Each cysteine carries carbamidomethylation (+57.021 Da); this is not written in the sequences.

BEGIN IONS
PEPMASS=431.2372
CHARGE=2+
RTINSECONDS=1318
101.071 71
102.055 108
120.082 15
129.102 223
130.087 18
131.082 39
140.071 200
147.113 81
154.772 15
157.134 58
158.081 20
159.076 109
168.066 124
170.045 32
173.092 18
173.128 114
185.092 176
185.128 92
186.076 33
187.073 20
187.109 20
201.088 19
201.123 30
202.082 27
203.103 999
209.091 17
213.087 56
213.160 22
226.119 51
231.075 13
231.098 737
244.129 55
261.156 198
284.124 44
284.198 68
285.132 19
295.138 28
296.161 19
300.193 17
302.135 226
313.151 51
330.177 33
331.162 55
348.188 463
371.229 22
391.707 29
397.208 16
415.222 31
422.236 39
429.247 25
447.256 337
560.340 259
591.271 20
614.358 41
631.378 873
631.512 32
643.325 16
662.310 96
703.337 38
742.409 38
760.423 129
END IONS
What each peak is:
  147.113 y1
  261.156 y2
  348.188 y3
  447.256 y4
  560.340 y5
  631.378 y6
  760.423 y7
  231.098 b2
  302.135 b3
  415.222 b4
  129.102 y1-H2O
  130.087 y1-NH3
  244.129 y2-NH3
  330.177 y3-H2O
  331.162 y3-NH3
  429.247 y4-H2O
  742.409 y7-H2O
  213.087 b2-H2O
  284.124 b3-H2O
  397.208 b4-H2O
  203.103 a2
  422.236 p-H2O++
  157.134 internal AL-CO
  173.092 internal EA-CO
  185.128 internal AL
  187.109 internal VS
  201.088 internal EA
  202.082 internal SN
  213.160 internal LV
  284.198 internal ALV
  300.193 internal LVS
  371.229 internal ALVS
  102.055 E immonium
Ranking:
#1 TEALVSNK - firm
Molecular formula: C36H64N10O14; Cleavages seen: 7 of 7; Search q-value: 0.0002; Stretches of unproven order: none

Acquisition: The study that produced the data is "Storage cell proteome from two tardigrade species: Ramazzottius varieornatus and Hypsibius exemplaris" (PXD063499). Species in the dataset: Ramazzottius varieornatus and Hypsibius exemplaris. Conditions of this sample: material: storage cells; treatment: starved 48 h. The digest was prepared with trypsin. Acquisition: HCD on Orbitrap Exploris 480.